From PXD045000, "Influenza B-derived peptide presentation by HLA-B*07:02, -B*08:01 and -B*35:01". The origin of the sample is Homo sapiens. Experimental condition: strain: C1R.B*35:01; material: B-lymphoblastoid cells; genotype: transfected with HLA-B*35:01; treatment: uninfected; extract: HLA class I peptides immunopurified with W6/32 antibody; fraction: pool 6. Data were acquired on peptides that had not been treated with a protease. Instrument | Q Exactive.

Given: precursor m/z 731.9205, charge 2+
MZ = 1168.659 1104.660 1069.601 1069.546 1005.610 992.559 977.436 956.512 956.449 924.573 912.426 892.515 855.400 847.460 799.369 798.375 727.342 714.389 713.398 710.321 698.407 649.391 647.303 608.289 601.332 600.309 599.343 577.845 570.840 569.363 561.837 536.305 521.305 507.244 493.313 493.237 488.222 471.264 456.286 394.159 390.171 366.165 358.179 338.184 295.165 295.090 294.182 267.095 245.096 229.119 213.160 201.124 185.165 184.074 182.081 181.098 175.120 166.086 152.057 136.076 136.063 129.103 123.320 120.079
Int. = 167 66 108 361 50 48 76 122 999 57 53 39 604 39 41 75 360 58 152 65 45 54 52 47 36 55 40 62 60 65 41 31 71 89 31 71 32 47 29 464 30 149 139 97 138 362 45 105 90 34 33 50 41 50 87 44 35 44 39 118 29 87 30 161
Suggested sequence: M[+15.9949]PLLELKDIVLY
ID confidence: 0.99
Monoisotopic mass: 1461.8153 Da
Backbone bonds with an ion: 9 of 11
Species: Homo sapiens
Order not fixed by the main ion series: M1-P2, K7-D8
Labelled peaks: y1 +Y = 182.081, y2 +L = 295.165, y8 = 992.559, b2 +M[+15.9949]P = 245.096, b3 +L = 358.179, b4 +L = 471.264, b5 +E = 600.309, b6 +L = 713.398, b8 +KD = 956.512, b9 +I = 1069.601, b10 +V = 1168.659, y11-H2O(2+) = 649.391, b2-CH4SO = 181.098, b3-CH4SO = 294.182, b5-CH4SO = 536.305, b8-CH4SO = 892.515, Imm-Y = 136.076